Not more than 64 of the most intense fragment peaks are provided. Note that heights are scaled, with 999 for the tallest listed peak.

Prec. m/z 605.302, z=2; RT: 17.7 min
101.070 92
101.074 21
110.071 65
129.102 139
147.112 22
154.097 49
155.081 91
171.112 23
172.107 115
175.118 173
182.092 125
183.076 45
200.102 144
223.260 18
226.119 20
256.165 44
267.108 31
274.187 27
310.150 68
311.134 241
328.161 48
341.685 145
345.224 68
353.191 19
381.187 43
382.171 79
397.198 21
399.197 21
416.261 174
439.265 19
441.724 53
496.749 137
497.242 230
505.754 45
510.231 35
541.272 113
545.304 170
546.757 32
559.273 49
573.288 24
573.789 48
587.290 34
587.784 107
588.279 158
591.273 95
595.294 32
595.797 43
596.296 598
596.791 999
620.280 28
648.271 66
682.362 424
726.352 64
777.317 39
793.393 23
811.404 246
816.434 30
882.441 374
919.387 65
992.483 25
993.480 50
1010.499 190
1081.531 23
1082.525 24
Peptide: QAQAEHEAAVR (secure)
Modifications: none
Formula: C49H80N18O18
Cleavages seen: 10 of 10
Protein match: ATP-dependent zinc metalloprotease FtsH (ftsH, A0A2G9IGA4)
Taxon: Prevotella intermedia
Neutral mass: 1208.589 Da
Order taken from the database: none
Annotation: {"prec-NH3^2": 596.791, "prec-H2O^2": 596.296, "y6": 682.362, "y8": 882.441, "y7": 811.404, "b3-NH3": 311.134, "y9-NH3^2": 497.242, "y9": 1010.499, "y4": 416.261, "y1": 175.118, "y5": 545.304, "y6^2": 341.685, "b2": 200.102, "y9-H2O^2": 496.749, "b2-H2O": 182.092, "a2": 172.107, "y10^2": 541.272, "a1": 101.070, "b4-NH3": 382.171, "y3": 345.224, "b3-H2O": 310.150, "b6-NH3": 648.271, "Imm-H": 110.071, "b9-NH3": 919.387, "y8^2": 441.724, "y9-NH3": 993.480, "b3": 328.161, "y9^2": 505.754, "b2-NH3": 183.076, "b4-H2O": 381.187, "b7-NH3": 777.317, "b5-H2O": 510.231, "int EH": 267.108, "y2": 274.187, "y9-H2O": 992.483, "y10 isotope": 1082.525, "int AV": 171.112, "y10": 1081.531, "y7-H2O": 793.393, "b4": 399.197, "y7-H2O^2": 397.198}

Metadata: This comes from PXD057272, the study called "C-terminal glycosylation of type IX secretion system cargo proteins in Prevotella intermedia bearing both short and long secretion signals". Organism: Prevotella intermedia ATCC 25611 = DSM 20706. Sample conditions: strain: ATCC 25611; medium: brain-heart infusion and tryptic soy broth with hemin, vitamin K and cysteine; time: 24 h growth. Protease for the digest: trypsin. Spectrometer: Orbitrap Fusion Lumos.